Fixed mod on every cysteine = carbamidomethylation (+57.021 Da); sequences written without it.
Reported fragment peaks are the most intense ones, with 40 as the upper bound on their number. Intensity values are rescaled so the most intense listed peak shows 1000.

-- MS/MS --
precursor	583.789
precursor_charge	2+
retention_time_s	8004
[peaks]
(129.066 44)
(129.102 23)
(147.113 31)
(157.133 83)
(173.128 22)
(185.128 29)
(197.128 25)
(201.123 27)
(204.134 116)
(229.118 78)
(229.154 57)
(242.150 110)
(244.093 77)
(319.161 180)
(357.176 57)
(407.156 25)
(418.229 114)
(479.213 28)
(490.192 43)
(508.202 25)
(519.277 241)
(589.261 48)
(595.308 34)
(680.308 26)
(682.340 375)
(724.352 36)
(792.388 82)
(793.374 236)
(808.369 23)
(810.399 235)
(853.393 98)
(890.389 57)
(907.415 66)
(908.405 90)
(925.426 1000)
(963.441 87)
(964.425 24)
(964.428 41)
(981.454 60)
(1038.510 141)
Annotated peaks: [(147.113, "y1+"), (204.134, "y2+"), (319.161, "y3+"), (418.229, "y4+"), (519.277, "y5+"), (682.340, "y6+"), (810.399, "y7+"), (925.426, "y8+"), (1038.510, "y9+"), (129.066, "b2+"), (242.150, "b3+"), (357.176, "b4+"), (963.441, "b9+"), (129.102, "y1-H2O+"), (792.388, "y7-H2O+"), (793.374, "y7-NH3+"), (907.415, "y8-H2O+"), (908.405, "y8-NH3+"), (157.133, "int AI-CO"), (173.128, "int TV-CO"), (185.128, "int AI"), (201.123, "int TV"), (229.118, "int ID"), (244.093, "int DQ"), (407.156, "int DQY"), (479.213, "int YTVD"), (508.202, "int DQYT")]
ID: GAIDQYTVDGK
Confidence: 99%
Monoisotopic mass: 1165.5615 Da
Observed mass: 1165.563 Da
Peptide ends: one end was not made by the enzyme

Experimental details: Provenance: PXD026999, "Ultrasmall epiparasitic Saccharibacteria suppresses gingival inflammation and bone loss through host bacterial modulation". This sample is of Schaalia odontolytica origin. Sample details: material: cell wall; medium: brain heart infusion (BHI) broth; time: 24 h growth; extract: mutanolysin-released cell wall proteins. Proteins were cut into peptides with trypsin. Source instrument: Orbitrap Fusion.